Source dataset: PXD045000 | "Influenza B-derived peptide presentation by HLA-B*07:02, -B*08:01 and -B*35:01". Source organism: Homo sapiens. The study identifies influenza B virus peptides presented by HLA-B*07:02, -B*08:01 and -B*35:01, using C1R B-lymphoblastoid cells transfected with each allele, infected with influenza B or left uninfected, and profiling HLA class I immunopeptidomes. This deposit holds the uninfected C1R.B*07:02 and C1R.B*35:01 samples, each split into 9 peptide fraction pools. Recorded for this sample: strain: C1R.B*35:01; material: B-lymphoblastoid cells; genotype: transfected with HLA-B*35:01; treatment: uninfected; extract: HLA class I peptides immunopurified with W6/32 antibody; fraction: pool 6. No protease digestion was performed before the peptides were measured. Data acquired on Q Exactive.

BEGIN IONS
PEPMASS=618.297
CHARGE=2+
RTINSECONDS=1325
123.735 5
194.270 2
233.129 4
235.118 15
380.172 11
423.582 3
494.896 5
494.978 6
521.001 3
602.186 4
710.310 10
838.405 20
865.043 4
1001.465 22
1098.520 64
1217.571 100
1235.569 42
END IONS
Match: HPYKGDRAEY
Probability: 90%
Alternatives: n/a
PTMs: none; Formula: C55H78N16O17; Theoretical neutral mass: 1234.5731 Da; Taxon: Homo sapiens; Observed mass: 1234.579 Da; Order taken from the database: G5-Y10
Peak identities: 235.118 = b2; 380.172 = b3-H2O; 710.310 = y6; 838.405 = y7; 1001.465 = y8; 1098.520 = y9